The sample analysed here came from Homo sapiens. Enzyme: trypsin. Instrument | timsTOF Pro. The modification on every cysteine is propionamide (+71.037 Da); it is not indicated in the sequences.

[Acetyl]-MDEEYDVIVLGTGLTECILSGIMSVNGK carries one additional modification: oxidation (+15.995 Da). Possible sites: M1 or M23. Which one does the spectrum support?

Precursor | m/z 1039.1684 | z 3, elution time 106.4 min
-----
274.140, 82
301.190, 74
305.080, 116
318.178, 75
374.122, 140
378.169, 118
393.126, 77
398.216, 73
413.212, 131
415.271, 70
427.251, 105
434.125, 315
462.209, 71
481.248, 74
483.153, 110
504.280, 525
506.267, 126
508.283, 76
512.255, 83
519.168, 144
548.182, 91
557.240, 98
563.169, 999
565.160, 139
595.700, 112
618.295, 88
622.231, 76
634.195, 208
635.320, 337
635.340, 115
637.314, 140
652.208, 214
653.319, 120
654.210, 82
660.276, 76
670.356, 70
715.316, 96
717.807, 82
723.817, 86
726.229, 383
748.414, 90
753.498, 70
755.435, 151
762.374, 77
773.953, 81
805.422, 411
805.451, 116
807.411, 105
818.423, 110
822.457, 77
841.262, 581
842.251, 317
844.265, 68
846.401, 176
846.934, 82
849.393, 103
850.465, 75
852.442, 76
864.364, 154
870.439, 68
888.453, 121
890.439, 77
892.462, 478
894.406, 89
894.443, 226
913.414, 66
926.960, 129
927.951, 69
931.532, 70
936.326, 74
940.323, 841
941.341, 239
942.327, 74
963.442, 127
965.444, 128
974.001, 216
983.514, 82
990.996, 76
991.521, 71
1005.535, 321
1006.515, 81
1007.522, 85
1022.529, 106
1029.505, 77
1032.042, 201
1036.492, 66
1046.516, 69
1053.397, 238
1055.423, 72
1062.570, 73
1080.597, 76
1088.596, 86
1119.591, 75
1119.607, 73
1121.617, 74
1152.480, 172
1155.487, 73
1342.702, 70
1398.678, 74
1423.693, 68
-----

M1 is the site: [Acetyl]-M[Oxidation]DEEYDVIVLGTGLTECILSGIMSVNGK. The fragment evidence, b4 at 563.169, b6 at 841.262 and b7 at 940.323, agrees with M1 but not with M23.

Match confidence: firm
What each peak is: 563.169: b4, 940.323: b7, 841.262: b6, 504.280: y5, 892.462: y9, 805.422: y8, 726.229: b5, 635.320: y6, 1005.535: y10, 434.125: b3, 1053.397: b8, 974.001: y19-NH3²⁺, 1032.042: y20²⁺, 1152.480: b9, 374.122: int. DEE, 888.453: y17-H2O²⁺, 378.169: int. YDV, 305.080: b2, 818.423: y15²⁺, 748.414: y7, 618.295: y6-NH3, 1088.596: y21²⁺, 846.934: y16²⁺, 318.178: y3